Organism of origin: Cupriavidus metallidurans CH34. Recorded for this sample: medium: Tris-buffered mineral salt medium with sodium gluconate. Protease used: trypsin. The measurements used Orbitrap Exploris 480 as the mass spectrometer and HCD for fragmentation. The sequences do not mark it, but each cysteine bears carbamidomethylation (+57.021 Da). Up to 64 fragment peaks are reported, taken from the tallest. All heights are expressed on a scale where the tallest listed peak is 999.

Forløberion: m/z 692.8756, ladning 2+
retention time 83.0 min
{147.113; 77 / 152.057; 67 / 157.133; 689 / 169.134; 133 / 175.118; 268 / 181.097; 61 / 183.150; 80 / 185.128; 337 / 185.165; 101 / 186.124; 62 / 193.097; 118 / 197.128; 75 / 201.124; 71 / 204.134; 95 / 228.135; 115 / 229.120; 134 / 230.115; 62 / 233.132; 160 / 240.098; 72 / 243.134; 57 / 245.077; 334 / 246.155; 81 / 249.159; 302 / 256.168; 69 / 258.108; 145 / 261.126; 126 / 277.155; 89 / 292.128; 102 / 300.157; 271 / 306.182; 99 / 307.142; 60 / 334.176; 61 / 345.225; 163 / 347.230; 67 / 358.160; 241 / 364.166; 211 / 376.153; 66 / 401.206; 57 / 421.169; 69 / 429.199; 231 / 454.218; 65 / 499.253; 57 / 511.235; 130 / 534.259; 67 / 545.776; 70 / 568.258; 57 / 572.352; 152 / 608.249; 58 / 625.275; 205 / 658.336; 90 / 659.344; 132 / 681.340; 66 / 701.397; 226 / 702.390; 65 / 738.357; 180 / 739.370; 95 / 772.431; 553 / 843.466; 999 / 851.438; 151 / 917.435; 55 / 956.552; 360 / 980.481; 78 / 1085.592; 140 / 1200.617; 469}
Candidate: AIDELAAENLVAR, 0.99
Monoisotopic mass: 1383.7358 Da; Mass error: +0.6 ppm; Share of listed intensity explained: 59%; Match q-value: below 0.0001; Protein match: Transcriptional regulator, GntR-family (Rmet_2488, Q1LKG1); Position in protein: 96-108; Organism: Cupriavidus metallidurans; Observed mass: 1383.737 Da; Order not fixed by the main ion series: A1-I2, N9-L10
Peak assignments:
{147.113; 77 n/a / 152.057; 67 n/a / 157.133; 689 a2 / 169.134; 133 n/a / 175.118; 268 y1 / 181.097; 61 n/a / 183.150; 80 n/a / 185.128; 337 b2 / 185.165; 101 n/a / 186.124; 62 n/a / 193.097; 118 n/a / 197.128; 75 n/a / 201.124; 71 internal-ID-CO / 204.134; 95 n/a / 228.135; 115 internal-NL / 229.120; 134 internal-ID / 230.115; 62 n/a / 233.132; 160 n/a / 240.098; 72 n/a / 243.134; 57 internal-EL / 245.077; 334 internal-DE / 246.155; 81 y2 / 249.159; 302 n/a / 256.168; 69 internal-LAA / 258.108; 145 n/a / 261.126; 126 n/a / 277.155; 89 n/a / 292.128; 102 n/a / 300.157; 271 b3 / 306.182; 99 n/a / 307.142; 60 n/a / 334.176; 61 n/a / 345.225; 163 y3 / 347.230; 67 n/a / 358.160; 241 internal-IDE / 364.166; 211 n/a / 376.153; 66 n/a / 401.206; 57 a4 / 421.169; 69 n/a / 429.199; 231 b4 / 454.218; 65 n/a / 499.253; 57 n/a / 511.235; 130 n/a / 534.259; 67 n/a / 545.776; 70 n/a / 568.258; 57 n/a / 572.352; 152 y5 / 608.249; 58 n/a / 625.275; 205 n/a / 658.336; 90 n/a / 659.344; 132 n/a / 681.340; 66 n/a / 701.397; 226 y6 / 702.390; 65 n/a / 738.357; 180 n/a / 739.370; 95 n/a / 772.431; 553 y7 / 843.466; 999 y8 / 851.438; 151 n/a / 917.435; 55 n/a / 956.552; 360 y9 / 980.481; 78 n/a / 1085.592; 140 y10 / 1200.617; 469 y11}